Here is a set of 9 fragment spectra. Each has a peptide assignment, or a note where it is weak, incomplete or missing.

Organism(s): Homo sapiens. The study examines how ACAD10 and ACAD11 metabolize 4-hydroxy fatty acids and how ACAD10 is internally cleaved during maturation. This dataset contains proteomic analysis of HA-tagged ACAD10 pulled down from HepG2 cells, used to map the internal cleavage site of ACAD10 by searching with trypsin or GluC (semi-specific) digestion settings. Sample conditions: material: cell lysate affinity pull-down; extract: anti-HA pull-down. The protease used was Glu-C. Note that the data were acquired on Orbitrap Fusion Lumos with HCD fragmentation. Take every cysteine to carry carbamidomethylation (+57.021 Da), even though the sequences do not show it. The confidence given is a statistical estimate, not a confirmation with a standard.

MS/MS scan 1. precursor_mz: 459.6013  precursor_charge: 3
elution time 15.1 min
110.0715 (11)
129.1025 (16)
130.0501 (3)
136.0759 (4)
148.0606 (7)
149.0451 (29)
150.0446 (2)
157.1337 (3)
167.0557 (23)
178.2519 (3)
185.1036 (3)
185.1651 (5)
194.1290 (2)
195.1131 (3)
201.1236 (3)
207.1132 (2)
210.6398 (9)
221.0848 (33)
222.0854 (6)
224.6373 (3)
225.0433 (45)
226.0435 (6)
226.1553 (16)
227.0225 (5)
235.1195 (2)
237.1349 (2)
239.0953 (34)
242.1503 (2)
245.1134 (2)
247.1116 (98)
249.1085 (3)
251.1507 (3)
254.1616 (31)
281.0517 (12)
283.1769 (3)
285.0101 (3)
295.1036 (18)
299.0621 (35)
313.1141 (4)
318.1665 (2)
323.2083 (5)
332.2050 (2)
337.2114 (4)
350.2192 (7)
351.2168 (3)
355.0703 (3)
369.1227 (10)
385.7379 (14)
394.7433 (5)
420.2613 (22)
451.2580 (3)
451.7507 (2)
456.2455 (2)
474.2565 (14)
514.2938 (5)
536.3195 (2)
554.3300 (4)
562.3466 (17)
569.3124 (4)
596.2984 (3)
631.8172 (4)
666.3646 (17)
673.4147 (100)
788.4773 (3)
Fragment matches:
y1	148.0606
y2	249.1085
y4	474.2565
y10 2+	514.2938
b3	350.2192
y1-H2O	130.0501
y4-H2O	456.2455
b3-H2O	332.2050
a2	185.1651
imm(H)	110.0715
Match: VLHPGKATVPKTE
Probability: 0.75

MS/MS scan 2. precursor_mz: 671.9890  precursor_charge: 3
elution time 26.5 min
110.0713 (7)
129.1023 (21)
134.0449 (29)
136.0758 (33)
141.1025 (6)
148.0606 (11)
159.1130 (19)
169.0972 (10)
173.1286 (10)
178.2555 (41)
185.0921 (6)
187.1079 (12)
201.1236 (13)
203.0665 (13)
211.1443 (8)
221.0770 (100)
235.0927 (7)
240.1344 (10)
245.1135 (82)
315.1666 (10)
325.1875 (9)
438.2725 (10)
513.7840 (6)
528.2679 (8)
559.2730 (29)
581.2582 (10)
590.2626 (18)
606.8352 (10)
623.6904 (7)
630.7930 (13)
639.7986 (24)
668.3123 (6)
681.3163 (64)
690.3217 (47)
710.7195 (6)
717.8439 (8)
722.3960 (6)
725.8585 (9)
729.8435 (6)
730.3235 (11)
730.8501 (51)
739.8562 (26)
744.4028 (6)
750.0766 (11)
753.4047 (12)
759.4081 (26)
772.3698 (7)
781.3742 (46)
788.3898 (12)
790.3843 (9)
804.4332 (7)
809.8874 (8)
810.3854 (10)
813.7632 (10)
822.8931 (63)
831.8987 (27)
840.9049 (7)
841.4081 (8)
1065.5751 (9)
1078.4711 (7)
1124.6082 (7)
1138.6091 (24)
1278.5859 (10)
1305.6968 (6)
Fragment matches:
y1	134.0449
y2	221.0770
b2	187.1079
b3	315.1666
b9	1078.4711
b10 2+	590.2626
b11	1278.5859
b11 2+	639.7986
b12 2+	690.3217
b13 2+	739.8562
b14 2+	790.3843
b15 2+	840.9049
y2-H2O	203.0665
y10-H2O 2+	528.2679
b2-H2O	169.0972
b10-H2O 2+	581.2582
b11-H2O 2+	630.7930
b12-H2O 2+	681.3163
b13-H2O 2+	730.8501
b14-H2O 2+	781.3742
b15-H2O 2+	831.8987
a2	159.1130
int(TV-CO)	173.1286
int(TV)	201.1236
imm(H)	110.0713
imm(Y)	136.0758
b15 2+ isotope	841.4081
Match: SVQYDHPNHTVTVTTISD
Probability: 0.99

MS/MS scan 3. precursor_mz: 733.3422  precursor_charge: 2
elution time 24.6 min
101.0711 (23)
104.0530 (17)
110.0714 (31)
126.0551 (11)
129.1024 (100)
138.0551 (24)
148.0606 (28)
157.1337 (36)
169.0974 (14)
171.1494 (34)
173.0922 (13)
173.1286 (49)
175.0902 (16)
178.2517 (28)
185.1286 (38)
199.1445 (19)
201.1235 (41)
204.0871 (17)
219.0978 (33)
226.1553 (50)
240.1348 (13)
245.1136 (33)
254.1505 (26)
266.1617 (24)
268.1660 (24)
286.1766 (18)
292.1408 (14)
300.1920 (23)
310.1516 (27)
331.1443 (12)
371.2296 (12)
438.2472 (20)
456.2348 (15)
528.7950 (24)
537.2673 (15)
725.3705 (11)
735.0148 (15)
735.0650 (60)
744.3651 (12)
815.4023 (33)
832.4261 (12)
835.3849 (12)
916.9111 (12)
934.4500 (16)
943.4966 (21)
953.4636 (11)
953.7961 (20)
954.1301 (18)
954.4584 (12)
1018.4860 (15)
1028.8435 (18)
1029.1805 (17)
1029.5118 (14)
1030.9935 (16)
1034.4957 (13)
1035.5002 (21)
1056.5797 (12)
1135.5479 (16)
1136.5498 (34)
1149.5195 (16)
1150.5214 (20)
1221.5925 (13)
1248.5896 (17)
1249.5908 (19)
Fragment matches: nothing assigned
Match: unknown

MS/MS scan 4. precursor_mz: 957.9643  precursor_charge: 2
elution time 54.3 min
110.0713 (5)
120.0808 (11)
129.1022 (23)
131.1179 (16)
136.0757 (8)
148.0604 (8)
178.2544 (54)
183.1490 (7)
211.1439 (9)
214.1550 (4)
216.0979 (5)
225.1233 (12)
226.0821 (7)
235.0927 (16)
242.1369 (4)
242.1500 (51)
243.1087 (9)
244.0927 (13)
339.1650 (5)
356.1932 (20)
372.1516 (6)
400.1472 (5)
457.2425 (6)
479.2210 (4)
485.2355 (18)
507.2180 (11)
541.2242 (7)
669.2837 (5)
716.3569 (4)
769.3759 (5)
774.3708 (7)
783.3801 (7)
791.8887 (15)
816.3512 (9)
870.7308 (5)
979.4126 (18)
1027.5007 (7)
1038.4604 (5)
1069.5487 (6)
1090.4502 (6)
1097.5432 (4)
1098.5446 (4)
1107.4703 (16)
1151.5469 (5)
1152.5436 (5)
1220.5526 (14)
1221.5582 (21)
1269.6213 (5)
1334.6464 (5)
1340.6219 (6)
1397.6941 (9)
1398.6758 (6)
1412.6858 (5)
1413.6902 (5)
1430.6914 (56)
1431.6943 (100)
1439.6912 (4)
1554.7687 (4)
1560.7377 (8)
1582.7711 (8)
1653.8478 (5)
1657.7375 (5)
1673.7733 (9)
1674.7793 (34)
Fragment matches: nothing assigned
Match: unidentified

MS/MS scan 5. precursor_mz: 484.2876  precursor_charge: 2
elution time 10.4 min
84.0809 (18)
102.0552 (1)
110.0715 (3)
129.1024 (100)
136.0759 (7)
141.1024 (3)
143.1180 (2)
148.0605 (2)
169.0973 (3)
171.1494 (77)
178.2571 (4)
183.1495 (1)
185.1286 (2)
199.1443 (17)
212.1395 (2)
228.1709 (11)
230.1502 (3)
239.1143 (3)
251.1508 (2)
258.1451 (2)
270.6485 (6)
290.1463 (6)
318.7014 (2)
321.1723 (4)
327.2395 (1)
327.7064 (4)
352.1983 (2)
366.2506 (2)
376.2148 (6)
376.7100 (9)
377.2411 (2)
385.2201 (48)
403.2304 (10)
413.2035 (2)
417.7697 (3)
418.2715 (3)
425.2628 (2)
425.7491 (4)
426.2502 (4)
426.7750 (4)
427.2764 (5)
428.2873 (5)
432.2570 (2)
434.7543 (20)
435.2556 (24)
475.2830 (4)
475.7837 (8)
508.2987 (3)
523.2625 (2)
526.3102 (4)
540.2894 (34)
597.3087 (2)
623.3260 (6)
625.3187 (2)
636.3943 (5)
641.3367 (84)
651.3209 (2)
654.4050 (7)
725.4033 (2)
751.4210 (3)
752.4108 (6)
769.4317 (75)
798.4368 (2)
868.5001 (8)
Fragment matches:
y2	290.1463
y3	403.2304
y4	540.2894
y4 2+	270.6485
y5	641.3367
y5 2+	321.1723
y6	769.4317
y6 2+	385.2201
y7	868.5001
y7 2+	434.7543
b2	199.1443
b3	327.2395
b4	428.2873
b7 2+	417.7697
y4-NH3	523.2625
y5-H2O	623.3260
y6-H2O	751.4210
y6-NH3	752.4108
y6-H2O 2+	376.2148
y6-NH3 2+	376.7100
y7-H2O 2+	425.7491
a2	171.1494
parent-H2O 2+	475.2830
int(KT-H2O)	212.1395
int(VK)	228.1709
int(KT)	230.1502
int(TH)	239.1143
int(HL)	251.1508
int(THL)	352.1983
int(THLR)	508.2987
imm(K-NH3)	84.0809
imm(H)	110.0715
b7 2+ isotope	418.2715
y7-H2O 2+ isotope	426.2502
Match: VVKTHLRD
Probability: 0.99

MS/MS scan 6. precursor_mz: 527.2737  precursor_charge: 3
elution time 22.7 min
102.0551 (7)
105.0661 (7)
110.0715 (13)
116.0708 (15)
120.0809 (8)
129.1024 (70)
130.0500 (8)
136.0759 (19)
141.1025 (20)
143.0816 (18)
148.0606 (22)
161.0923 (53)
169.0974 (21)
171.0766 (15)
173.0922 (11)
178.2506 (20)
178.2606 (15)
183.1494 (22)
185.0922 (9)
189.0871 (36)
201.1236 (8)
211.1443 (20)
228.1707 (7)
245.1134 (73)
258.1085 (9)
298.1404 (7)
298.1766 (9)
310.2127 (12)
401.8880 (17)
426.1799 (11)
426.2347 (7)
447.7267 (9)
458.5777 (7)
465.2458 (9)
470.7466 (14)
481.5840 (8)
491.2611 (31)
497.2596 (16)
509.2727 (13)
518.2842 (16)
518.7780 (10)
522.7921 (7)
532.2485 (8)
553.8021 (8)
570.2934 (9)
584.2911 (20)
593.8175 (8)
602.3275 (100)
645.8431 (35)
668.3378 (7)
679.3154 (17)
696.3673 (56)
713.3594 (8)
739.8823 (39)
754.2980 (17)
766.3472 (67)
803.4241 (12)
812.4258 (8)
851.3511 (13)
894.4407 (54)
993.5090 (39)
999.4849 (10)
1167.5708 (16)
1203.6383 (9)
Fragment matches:
y1	148.0606
y4	532.2485
y5	679.3154
y6	766.3472
y7	894.4407
y7 2+	447.7267
y8	993.5090
y8 2+	497.2596
y9 2+	553.8021
y10	1203.6383
y10 2+	602.3275
y11 2+	645.8431
y12 2+	696.3673
y13 2+	739.8823
b2	189.0871
y1-H2O	130.0500
y10-NH3 2+	593.8175
b2-H2O	171.0766
a2	161.0923
int(PI-CO)	183.1494
int(SP)	185.0922
int(PI)	211.1443
int(VK)	228.1707
int(SPI)	298.1766
int(PIV)	310.2127
imm(E)	102.0551
imm(F)	120.0809
Match: TSTSPIVKSFNRNE
Probability: 0.99

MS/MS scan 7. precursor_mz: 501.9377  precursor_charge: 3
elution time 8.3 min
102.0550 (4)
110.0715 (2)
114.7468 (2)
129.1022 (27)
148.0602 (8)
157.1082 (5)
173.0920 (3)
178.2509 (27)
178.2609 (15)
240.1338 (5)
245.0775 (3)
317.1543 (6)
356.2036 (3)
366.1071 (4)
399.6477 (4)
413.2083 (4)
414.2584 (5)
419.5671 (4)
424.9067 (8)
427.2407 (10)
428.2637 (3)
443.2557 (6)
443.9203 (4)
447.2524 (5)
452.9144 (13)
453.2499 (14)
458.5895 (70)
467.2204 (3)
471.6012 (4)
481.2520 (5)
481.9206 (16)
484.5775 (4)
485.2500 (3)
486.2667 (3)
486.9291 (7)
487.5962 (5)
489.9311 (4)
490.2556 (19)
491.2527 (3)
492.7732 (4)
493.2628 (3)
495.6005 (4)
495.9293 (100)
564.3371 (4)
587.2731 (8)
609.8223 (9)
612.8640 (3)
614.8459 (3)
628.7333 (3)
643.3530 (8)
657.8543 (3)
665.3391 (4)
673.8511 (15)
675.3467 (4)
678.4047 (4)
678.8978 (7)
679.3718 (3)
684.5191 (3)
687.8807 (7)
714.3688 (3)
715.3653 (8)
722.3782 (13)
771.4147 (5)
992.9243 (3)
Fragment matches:
y1	148.0602
y10 2+	609.8223
y11 2+	673.8511
b3	356.2036
b4	427.2407
b5	587.2731
b6	715.3653
y5-NH3	643.3530
y6-NH3	771.4147
y11-NH3 2+	665.3391
b7-H2O 2+	413.2083
parent-H2O 3+	495.6005
parent-NH3 3+	495.9293
int(RRT)	414.2584
imm(E)	102.0550
Match: RQAACKQVRRTE at M+1
Probability: 0.99

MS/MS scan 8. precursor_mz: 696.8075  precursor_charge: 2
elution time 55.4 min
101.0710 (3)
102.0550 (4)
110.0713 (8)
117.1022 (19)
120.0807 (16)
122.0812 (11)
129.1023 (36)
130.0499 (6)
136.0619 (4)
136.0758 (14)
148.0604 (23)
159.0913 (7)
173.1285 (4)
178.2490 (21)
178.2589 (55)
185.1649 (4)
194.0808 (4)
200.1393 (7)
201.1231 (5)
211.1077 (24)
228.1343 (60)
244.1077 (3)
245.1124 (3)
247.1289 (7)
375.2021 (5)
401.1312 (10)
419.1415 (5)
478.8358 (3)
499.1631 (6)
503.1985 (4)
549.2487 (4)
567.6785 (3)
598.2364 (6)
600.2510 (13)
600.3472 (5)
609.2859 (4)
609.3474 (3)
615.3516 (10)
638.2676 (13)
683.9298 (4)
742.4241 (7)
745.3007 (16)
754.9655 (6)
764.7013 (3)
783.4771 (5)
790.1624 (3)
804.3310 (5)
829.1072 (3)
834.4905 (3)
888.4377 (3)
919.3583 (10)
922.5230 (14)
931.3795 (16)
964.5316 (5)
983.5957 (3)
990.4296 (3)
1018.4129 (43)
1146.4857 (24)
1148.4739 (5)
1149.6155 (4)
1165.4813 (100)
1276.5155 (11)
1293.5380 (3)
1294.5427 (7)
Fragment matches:
y1	148.0604
y2	247.1289
y4	499.1631
y5	598.2364
y6	745.3007
y7	931.3795
y8	1018.4129
y9	1165.4813
y10	1293.5380
b2	228.1343
b3	375.2021
b9	1146.4857
y1-H2O	130.0499
y10-NH3	1276.5155
b2-NH3	211.1077
a2	200.1393
int(QFSW)	549.2487
imm(Q)	101.0710
imm(E)	102.0550
imm(F)	120.0807
imm(W)	159.0913
Match: VQFSWFVDDVE with a sodium ion in place of a proton (+21.982 Da); the site is not settled
Probability: 0.90

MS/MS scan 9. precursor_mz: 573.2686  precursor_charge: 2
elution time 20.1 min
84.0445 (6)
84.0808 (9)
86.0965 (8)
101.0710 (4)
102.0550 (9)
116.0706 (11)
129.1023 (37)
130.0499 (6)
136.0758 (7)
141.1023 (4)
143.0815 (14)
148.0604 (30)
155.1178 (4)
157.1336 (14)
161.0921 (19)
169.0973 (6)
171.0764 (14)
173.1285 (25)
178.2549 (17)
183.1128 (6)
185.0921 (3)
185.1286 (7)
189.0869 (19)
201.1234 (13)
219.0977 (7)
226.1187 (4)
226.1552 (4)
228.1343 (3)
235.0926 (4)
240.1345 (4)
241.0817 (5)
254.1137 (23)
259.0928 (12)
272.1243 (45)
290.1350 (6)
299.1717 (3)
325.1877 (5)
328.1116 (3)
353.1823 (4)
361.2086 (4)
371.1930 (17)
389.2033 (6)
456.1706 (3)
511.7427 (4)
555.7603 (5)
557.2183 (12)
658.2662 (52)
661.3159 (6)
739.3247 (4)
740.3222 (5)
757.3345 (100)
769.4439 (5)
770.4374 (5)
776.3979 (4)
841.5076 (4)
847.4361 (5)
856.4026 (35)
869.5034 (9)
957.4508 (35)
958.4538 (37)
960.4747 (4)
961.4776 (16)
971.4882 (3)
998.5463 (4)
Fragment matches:
y2	241.0817
y3	328.1116
y4	456.1706
y5	557.2183
y6	658.2662
y7	757.3345
y8	856.4026
y9	957.4508
b2	189.0869
b3	290.1350
b4	389.2033
y7-H2O	739.3247
b2-H2O	171.0764
b3-H2O	272.1243
b4-H2O	371.1930
a2	161.0921
a4	361.2086
int(TV-CO)	173.1285
int(TV-H2O)	183.1128
int(TV)	201.1234
imm(Q-NH3)	84.0445
imm(Q)	101.0710
y9 isotope	958.4538
Match: STTVVTTQSAE and a sodium ion in place of a proton (+21.982 Da), position not fixed by the fragments
Probability: 0.90